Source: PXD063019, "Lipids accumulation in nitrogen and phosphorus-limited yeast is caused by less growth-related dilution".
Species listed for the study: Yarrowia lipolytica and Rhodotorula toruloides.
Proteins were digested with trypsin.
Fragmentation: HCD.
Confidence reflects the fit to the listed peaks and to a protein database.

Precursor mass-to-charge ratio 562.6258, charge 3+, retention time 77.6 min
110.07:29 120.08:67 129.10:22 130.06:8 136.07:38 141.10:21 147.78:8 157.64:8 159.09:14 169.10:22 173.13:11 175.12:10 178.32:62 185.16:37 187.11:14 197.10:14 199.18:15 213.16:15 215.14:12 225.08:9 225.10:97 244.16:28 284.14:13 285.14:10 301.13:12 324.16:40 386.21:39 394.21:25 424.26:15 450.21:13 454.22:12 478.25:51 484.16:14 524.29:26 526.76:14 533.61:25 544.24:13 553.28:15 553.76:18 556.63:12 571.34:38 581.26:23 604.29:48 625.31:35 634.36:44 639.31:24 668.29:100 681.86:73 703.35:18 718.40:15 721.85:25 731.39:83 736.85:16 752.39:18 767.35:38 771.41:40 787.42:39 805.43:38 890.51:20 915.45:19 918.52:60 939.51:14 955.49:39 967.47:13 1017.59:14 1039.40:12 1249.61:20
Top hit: SHVISDLYHYINPK
How sure: firm
Could also be: none close
Mods: none; Precursor mass error: -1.0 ppm; Share of listed intensity explained: 41%; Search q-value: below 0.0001; Measured neutral mass: 1684.856 Da; Cleavage: one end was not made by the enzyme; Residues the ladder does not order: Y10-N12, P13-K14
Identified fragments:
244.16,y2
634.36,y5
771.41,y6
386.21,y6 2+
1249.61,y10
625.31,y10 2+
681.86,y11 2+
731.39,y12 2+
533.61,y13 3+
225.10,b2
324.16,b3
524.29,b5
639.31,b6
752.39,b7
915.45,b8
526.76,b9 2+
721.85,b12 2+
129.10,y1-H2O
197.10,a2
556.63,parent-H2O 3+
110.07,H immonium
136.07,Y immonium